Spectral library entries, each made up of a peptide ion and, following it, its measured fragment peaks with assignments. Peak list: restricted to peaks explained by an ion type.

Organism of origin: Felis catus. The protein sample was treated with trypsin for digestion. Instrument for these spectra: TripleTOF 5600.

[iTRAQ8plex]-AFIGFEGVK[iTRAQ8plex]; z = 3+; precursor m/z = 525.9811
102.054 6 imm E
177.100 20 internal GF-CO
205.095 8 internal GF
277.115 6 internal FE
348.252 7 a1
376.244 92 b1
451.313 87 y1
495.324 23 a2
523.318 100 b2
550.386 7 y2
607.417 19 y3
636.395 29 b3
693.419 77 b4
840.493 9 b5
Estimated confidence: 0.99